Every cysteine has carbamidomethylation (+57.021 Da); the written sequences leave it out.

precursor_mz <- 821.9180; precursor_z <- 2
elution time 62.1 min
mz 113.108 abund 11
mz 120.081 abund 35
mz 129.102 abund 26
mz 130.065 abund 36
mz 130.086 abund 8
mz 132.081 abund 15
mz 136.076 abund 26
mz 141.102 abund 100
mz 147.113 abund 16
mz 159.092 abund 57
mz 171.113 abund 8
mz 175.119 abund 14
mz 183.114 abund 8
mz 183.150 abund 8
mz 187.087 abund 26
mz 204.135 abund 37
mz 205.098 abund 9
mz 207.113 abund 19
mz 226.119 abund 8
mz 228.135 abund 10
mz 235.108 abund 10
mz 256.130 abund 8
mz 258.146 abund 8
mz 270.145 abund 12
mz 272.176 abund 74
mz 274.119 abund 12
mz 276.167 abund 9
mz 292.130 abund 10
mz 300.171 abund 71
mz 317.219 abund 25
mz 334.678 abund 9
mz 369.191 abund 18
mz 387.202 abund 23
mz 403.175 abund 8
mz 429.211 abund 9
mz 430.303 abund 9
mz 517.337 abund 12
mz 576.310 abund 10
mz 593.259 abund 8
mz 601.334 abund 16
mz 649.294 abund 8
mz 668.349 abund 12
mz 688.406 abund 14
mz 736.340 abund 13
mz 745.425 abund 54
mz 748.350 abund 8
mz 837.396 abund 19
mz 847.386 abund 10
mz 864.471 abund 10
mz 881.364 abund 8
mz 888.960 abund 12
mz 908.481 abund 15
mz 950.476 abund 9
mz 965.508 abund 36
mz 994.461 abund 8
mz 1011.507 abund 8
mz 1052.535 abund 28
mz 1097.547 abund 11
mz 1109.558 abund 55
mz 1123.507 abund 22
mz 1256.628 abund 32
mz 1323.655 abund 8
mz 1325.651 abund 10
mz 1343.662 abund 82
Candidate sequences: {"IWSFGSGYGGNSLLGK": "50%", "IWSFGSGYGGNSILGK": "50%"}
Mass alone cannot separate the I and L versions.
Measured neutral mass: 1641.821 Da
Assigned peaks for the leading candidate: 120.081: imm(F); 129.102: y1-H2O+; 130.086: y1-NH3+; 136.076: imm(Y); 147.113: y1+; 159.092: imm(W); 171.113: int. LG; 204.135: y2+; 205.098: int. FG; 207.113: int. SF-CO; 235.108: int. SF; 272.176: a2+; 274.119: int. WS; 292.130: int. SFG; 300.171: b2+; 317.219: y3+; 369.191: b3-H2O+; 387.202: b3+; 430.303: y4+; 517.337: y5+; 688.406: y7+; 745.425: y8+; 908.481: y9+; 965.508: y10+; 1052.535: y11+; 1109.558: y12+; 1256.628: y13+; 1325.651: y14-H2O+; 1343.662: y14+

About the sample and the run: The proteins had been digested by trypsin. Tandem mass spectra were obtained by HCD.